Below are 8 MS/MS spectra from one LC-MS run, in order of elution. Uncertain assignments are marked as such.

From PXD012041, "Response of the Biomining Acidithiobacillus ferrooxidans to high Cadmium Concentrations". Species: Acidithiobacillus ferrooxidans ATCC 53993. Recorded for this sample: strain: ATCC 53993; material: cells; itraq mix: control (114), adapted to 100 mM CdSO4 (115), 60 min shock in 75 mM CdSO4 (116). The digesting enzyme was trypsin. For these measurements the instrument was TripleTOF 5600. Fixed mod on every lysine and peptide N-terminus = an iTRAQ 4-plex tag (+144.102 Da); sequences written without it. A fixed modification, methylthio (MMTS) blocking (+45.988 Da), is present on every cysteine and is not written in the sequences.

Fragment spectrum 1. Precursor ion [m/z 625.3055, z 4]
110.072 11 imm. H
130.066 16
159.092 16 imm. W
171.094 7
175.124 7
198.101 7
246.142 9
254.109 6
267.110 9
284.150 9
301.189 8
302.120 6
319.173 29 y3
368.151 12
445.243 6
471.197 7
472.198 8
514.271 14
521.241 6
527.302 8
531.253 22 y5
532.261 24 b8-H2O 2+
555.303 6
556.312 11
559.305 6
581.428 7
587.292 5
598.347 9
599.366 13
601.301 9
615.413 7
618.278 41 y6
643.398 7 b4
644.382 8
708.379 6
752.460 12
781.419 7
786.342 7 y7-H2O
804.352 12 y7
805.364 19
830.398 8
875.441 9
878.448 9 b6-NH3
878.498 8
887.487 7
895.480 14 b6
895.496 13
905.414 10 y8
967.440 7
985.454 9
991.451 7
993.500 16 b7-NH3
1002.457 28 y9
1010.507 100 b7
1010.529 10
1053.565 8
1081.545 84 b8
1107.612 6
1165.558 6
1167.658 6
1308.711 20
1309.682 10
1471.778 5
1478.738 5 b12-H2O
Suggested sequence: RQLTHDDAINTSPTWSPDGSR (confident, 99%)

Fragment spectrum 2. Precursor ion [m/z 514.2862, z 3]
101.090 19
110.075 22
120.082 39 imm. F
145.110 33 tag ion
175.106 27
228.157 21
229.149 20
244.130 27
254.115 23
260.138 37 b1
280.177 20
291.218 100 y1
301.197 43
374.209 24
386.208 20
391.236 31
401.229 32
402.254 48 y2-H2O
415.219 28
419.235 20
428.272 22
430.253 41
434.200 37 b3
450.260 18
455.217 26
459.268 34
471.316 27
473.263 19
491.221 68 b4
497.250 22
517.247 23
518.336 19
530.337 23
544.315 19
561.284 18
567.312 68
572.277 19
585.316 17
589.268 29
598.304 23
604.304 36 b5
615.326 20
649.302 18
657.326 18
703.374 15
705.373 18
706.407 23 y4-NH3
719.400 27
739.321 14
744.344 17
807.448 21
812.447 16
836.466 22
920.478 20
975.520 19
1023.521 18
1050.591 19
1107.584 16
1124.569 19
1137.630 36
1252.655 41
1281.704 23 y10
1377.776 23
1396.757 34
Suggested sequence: DSSGITLRFEK (confident, 99%)

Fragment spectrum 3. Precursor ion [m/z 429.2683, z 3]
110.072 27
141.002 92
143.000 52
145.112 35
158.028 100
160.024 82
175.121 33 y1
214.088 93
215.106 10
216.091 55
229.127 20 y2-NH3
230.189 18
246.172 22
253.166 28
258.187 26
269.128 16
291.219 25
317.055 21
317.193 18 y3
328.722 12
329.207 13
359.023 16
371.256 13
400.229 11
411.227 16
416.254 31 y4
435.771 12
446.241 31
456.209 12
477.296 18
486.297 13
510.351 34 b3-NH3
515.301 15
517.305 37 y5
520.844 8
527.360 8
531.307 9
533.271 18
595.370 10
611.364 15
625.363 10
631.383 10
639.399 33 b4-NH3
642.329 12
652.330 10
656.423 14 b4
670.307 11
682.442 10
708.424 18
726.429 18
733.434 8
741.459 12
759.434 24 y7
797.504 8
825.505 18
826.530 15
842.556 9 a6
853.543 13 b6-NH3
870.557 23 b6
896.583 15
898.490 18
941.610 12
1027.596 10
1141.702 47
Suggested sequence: LIREITVAAR (confident, 99%)

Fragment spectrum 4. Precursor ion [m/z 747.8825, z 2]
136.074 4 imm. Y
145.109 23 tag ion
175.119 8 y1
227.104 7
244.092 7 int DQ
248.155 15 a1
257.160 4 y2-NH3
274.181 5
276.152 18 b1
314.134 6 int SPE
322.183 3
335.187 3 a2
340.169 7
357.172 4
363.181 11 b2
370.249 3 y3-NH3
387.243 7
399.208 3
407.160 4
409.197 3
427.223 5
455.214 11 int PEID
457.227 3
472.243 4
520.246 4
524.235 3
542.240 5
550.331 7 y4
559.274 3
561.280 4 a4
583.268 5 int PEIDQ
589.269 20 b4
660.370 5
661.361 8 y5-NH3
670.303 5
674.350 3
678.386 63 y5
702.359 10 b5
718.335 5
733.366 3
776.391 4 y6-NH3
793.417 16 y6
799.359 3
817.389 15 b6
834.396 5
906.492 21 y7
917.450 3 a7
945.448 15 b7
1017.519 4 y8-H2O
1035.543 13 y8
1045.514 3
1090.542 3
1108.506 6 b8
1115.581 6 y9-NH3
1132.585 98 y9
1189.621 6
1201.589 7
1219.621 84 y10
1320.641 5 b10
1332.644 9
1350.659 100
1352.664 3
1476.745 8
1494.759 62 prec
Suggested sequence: MSPEIDQYLVR (confident, 99%)

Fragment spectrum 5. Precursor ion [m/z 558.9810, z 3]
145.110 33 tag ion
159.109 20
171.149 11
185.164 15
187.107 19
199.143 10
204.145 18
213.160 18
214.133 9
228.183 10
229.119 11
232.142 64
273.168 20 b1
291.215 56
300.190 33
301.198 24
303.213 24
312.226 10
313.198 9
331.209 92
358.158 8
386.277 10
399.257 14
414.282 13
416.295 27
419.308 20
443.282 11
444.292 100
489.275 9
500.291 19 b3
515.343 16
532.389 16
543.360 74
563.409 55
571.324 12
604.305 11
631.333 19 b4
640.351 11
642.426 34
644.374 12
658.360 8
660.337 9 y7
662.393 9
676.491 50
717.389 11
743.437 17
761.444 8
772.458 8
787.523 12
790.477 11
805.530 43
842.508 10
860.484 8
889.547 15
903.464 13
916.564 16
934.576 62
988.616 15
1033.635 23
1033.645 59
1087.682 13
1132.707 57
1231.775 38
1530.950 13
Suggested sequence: QVQMLASLAQAAGSR (possible, 50%)

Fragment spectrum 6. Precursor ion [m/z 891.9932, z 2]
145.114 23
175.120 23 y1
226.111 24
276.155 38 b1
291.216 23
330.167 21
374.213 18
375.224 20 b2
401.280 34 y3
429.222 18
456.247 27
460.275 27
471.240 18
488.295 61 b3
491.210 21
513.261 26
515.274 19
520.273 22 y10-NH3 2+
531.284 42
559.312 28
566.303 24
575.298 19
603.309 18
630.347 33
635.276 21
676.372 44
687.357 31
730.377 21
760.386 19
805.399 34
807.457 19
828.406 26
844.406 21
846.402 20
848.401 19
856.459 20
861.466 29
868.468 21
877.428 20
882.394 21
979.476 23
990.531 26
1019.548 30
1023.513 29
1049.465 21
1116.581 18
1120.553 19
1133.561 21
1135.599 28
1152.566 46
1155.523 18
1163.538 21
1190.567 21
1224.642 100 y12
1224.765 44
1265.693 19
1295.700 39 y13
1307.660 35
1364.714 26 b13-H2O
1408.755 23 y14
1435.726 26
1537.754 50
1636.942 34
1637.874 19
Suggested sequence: MVLAPAAEGSPVDIIR (probable, 90%)

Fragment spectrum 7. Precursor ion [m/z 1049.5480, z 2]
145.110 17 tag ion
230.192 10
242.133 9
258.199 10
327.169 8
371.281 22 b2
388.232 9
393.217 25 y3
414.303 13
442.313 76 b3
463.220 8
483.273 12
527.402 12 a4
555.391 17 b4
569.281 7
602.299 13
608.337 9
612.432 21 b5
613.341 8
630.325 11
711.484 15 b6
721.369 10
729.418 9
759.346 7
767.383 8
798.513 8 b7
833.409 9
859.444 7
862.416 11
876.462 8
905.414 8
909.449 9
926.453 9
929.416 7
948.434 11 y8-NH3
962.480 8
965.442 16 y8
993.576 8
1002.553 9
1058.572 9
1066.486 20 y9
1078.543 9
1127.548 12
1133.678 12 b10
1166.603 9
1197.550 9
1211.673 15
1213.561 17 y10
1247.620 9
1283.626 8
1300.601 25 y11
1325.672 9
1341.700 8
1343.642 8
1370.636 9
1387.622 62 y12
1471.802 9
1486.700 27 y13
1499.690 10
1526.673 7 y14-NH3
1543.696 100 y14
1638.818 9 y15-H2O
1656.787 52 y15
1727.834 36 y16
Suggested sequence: ILAIGVSSFTPTQMDAFR (confident, 99%)

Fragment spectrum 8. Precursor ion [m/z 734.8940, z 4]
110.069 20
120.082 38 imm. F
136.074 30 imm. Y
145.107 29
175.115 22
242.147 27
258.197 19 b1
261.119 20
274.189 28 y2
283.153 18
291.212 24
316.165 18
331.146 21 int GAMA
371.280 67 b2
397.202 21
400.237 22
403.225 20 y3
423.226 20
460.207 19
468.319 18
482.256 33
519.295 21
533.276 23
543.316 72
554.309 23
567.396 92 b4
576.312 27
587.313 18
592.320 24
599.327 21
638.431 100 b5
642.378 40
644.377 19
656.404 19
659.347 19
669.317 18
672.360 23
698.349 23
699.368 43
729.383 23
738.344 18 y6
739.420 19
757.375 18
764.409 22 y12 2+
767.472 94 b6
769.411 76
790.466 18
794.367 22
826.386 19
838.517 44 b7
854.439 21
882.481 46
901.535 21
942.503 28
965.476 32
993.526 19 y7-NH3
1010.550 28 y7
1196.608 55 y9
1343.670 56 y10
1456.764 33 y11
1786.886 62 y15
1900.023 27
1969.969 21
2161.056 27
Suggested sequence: ILPVAEAQALGAMALFGEKYGDEVR (confident, 99%)